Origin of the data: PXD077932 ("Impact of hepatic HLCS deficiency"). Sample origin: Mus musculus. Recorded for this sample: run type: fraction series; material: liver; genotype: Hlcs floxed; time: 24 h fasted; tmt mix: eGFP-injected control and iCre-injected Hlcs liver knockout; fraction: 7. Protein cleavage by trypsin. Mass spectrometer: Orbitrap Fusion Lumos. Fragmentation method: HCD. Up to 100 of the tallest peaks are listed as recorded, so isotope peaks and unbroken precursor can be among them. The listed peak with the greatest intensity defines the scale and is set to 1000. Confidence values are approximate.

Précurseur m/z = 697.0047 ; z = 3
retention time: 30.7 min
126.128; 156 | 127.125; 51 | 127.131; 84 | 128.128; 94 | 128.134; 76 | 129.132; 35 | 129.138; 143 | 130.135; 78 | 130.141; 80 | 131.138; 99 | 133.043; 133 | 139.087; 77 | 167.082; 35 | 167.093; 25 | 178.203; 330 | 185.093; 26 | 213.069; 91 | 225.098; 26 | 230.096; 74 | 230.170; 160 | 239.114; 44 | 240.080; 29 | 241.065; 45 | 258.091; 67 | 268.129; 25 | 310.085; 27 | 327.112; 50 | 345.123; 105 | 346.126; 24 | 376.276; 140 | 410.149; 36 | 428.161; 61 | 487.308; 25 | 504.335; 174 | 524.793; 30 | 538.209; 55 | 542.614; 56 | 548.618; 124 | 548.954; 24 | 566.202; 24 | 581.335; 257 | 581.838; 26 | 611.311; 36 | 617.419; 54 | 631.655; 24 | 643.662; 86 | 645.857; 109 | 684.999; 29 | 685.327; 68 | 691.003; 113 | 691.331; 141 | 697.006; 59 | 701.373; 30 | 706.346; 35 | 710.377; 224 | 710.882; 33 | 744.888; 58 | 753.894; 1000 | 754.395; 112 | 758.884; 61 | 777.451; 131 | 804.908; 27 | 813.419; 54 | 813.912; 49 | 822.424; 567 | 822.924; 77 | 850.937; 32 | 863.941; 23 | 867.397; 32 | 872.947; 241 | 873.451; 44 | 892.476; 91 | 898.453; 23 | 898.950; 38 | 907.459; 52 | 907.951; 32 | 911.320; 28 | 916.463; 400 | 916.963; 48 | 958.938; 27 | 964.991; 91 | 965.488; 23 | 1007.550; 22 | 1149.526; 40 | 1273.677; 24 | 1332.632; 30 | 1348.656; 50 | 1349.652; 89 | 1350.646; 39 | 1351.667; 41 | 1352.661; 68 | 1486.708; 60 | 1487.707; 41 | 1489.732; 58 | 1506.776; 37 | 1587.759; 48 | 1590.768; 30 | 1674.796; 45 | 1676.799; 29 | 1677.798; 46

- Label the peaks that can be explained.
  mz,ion
376.276,y1
504.335,y2
617.419,y3
777.451,y4
892.476,y5
524.793,y6^2
581.335,y7^2
645.857,y8^2
710.377,y9^2
1506.776,y10
753.894,y10^2
822.424,y11^2
872.947,y12^2
916.463,y13^2
611.311,y13^3
964.991,y14^2
643.662,y14^3
258.091,b2
345.123,b3
487.308,y2-NH3
1273.677,y8-NH3
701.373,y9-H2O^2
744.888,y10-H2O^2
813.419,y11-H2O^2
863.941,y12-H2O^2
907.459,y13-H2O^2
240.080,b2-H2O
327.112,b3-H2O
428.161,b4-H2O
133.043,a1
230.096,a2
691.003,precursor-H2O^3
697.006,precursor^3
167.082,int. PS-H2O
185.093,int. PS
225.098,int. HS
239.114,int. TH
346.126,int. SEE
230.170,tag ion
126.128,tag reporter
127.125,tag reporter
127.131,tag reporter
128.128,tag reporter
128.134,tag reporter
129.132,tag reporter
129.138,tag reporter
130.135,tag reporter
130.141,tag reporter
131.138,tag reporter
581.838,y7^2 M+1
691.331,precursor-H2O^3 M+1
710.882,y9^2 M+1
754.395,y10^2 M+1
822.924,y11^2 M+1
873.451,y12^2 M+1
916.963,y13^2 M+1
965.488,y14^2 M+1

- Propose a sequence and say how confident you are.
  C[Carbamidomethyl]PSTHSEELRDC[Carbamidomethyl]IQK[TMT6plex] - 99%